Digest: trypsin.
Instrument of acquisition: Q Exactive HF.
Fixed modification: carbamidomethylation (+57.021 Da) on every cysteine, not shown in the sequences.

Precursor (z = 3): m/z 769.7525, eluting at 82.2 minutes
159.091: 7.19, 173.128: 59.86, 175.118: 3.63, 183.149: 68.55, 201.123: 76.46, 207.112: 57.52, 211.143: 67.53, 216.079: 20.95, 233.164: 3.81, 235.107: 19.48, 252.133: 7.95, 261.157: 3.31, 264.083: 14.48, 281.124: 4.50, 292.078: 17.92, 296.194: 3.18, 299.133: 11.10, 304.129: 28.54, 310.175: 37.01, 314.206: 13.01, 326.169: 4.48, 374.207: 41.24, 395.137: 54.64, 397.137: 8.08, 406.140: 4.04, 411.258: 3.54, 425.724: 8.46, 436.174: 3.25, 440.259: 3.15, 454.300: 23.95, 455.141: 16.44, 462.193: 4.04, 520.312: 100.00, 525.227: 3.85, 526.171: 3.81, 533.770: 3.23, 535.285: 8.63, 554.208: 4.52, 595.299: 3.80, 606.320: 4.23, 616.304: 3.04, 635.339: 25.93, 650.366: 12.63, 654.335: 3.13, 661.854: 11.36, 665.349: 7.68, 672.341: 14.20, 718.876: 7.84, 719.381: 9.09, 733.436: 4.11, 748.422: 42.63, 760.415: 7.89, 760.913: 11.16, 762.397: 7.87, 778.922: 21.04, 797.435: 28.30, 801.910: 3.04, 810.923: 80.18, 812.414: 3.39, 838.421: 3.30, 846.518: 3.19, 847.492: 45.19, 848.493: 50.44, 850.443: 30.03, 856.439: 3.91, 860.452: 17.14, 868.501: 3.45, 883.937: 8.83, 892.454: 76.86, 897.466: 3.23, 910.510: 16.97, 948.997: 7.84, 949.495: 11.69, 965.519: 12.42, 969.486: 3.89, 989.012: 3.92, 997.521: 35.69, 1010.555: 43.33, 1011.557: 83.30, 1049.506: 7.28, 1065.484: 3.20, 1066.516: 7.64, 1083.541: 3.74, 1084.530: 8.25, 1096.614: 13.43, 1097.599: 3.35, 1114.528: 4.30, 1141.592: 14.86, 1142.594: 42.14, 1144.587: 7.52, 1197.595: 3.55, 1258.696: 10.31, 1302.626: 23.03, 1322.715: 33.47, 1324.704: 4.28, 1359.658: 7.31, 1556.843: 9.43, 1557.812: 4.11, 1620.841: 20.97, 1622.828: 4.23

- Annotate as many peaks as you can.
  810.923,y14++
892.454,y15++
201.123,b2
173.128,a2
374.207,int(PIY)
997.521,y17++
1322.715,y11
797.435,y6
778.922,y14-CH4SO++
1620.841,y14
860.452,y15-CH4SO++
910.510,y7
1096.614,y9
314.206,b3
650.366,y5
965.519,y17-CH4SO++
949.495,y16++ isotope
661.854,y11++
299.133,int(PSN)
1556.843,y14-CH4SO
719.381,y12++ isotope
883.937,y15-NH3++
762.397,y13++
718.876,y12++
948.997,y16++
665.349,y17+++
281.124,int(PSN-H2O)
733.436,y6-CH4SO
989.012,y17-NH3++
525.227,int(PSNPE)
411.258,b4
846.518,y7-CH4SO
296.194,b3-H2O
801.910,y14-H2O++

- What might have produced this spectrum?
  SIIPIYPSNPESVIFSM[+15.9949]LRK [99%]
Probable second peptide in the scan: SFCMYVLDPIYK (2+), giving b2 235.107, y2 310.175, b3 395.137, y4 520.312, y5 635.339, y6 748.422, y7 847.492, y8 1010.555, y9 1141.592